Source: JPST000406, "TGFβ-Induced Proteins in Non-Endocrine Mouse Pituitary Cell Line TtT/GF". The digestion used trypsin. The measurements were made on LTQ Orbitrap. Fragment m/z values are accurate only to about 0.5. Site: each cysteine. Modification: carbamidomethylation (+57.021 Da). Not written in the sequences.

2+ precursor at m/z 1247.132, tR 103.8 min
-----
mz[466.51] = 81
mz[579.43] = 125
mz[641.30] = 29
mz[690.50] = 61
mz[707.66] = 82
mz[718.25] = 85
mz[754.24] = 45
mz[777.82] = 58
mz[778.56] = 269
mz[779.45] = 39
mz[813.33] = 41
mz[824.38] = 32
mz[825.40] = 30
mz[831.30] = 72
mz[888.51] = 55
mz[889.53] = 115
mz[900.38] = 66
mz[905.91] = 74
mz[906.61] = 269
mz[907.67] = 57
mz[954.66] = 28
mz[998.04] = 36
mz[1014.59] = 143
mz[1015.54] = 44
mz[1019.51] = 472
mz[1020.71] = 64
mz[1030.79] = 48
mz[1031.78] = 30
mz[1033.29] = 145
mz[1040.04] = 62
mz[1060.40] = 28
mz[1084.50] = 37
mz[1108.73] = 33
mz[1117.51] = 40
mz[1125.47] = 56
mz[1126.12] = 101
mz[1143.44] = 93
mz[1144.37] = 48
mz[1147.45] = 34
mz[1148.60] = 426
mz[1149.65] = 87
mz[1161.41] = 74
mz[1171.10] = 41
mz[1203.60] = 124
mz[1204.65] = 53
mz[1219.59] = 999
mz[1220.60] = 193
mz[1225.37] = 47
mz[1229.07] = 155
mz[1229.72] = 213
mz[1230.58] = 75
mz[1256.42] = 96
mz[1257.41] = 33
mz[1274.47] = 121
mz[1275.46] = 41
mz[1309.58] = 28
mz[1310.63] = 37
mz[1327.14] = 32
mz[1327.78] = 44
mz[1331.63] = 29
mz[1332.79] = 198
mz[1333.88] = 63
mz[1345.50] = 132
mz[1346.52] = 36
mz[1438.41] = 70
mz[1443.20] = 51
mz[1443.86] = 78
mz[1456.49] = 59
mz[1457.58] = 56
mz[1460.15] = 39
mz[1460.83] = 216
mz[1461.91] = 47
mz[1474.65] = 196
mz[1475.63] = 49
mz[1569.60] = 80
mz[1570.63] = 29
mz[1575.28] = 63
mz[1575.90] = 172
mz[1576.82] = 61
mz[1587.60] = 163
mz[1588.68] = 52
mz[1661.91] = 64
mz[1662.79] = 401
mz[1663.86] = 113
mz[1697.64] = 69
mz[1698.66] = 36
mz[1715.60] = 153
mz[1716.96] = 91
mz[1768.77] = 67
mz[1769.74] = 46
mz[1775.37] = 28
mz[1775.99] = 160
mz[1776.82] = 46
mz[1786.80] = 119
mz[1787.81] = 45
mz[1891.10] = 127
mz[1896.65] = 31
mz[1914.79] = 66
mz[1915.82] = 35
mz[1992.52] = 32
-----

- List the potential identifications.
  LEGDSTDLSDQIAELQAQIAELK[+6.0201]
Match confidence: 99%
Lower-ranked matches: none

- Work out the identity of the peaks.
  466.51: y4; 579.43: y5; 707.66: y6; 718.25: b7; 778.56: y7; 779.45: y7 isotope; 813.33: b8-H2O; 831.30: b8; 889.53: y8-NH3; 900.38: b9-H2O; 906.61: y8; 907.67: y8 isotope; 1019.51: y9; 1020.71: y9 isotope; 1033.29: b10; 1040.04: y19++; 1126.12: y21++; 1143.44: b11-H2O; 1148.60: y10; 1149.65: y10 isotope; 1161.41: b11; 1219.59: y11; 1220.60: y11 isotope; 1256.42: b12-H2O; 1274.47: b12; 1275.46: b12 isotope; 1332.79: y12; 1333.88: y12 isotope; 1345.50: b13; 1346.52: b13 isotope; 1443.86: y13-NH3; 1456.49: b14-H2O; 1460.83: y13; 1461.91: y13 isotope; 1474.65: b14; 1475.63: b14 isotope; 1569.60: b15-H2O; 1575.90: y14; 1576.82: y14 isotope; 1587.60: b15; 1588.68: b15 isotope; 1662.79: y15; 1663.86: y15 isotope; 1697.64: b16-H2O; 1715.60: b16; 1768.77: b17-H2O; 1775.99: y16; 1776.82: y16 isotope; 1786.80: b17; 1787.81: b17 isotope; 1891.10: y17; 1914.79: b18; 1915.82: b18 isotope